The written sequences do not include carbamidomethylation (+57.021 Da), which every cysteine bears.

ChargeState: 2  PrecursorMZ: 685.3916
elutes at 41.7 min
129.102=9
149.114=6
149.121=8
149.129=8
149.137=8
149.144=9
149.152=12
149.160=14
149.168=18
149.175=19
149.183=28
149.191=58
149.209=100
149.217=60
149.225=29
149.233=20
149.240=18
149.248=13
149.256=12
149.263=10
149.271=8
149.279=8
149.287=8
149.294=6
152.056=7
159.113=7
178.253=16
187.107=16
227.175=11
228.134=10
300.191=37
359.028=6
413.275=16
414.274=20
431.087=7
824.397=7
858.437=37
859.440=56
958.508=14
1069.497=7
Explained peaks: 414.274 (y4), 858.437 (y8), 187.107 (b2), 300.191 (b3), 413.275 (b4), 129.102 (y1-H2O), 159.113 (a2)
Best hit: SVLLVPMDTPGIK - fairly confident
Monoisotopic mass: 1368.7687 Da | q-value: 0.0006 | Protein: Acyl-CoA dehydrogenase family member 10 (ACAD10, Q6JQN1) | Observed mass: 1368.769 Da | Order not fixed by the main ion series: S1-V2, P6-T9, P10-K13

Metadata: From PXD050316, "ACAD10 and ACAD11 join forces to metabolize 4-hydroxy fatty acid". The material is from Homo sapiens. Experimental condition: material: cell lysate affinity pull-down; extract: anti-HA pull-down. The digestion used trypsin. Spectra from Orbitrap Fusion Lumos, fragmentation method HCD.